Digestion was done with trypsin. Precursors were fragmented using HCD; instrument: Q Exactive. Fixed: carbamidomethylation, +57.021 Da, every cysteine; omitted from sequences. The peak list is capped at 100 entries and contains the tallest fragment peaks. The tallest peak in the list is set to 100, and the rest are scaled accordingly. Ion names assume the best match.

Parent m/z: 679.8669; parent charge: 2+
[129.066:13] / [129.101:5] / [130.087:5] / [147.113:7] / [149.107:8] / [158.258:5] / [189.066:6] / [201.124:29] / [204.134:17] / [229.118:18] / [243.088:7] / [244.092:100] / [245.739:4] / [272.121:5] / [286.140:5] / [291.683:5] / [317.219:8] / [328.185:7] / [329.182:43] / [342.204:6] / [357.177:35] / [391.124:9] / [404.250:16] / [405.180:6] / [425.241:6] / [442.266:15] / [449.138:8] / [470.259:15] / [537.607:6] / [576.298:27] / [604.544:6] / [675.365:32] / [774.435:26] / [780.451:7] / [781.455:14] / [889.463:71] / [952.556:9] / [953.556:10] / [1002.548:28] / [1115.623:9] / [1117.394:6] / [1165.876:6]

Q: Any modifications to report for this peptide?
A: No modification to report.

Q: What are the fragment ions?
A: y1 147.113 | y2 204.134 | y3 317.219 | y4 404.250 | y6 576.298 | y7 675.365 | y8 774.435 | y9 889.463 | y10 1002.548 | y11 1115.623 | b2 129.066 | b3 244.092 | b4 357.177 | b5 470.259 | y1-H2O 129.101 | y1-NH3 130.087 | y7-H2O 2+ 329.182 | a5 442.266 | internal SI 201.124 | internal DL 229.118 | internal GDL 286.140 | internal IDV 328.185 | internal DLI 342.204

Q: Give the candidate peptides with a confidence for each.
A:
  AGDLIDVVGDSIGK [0.90]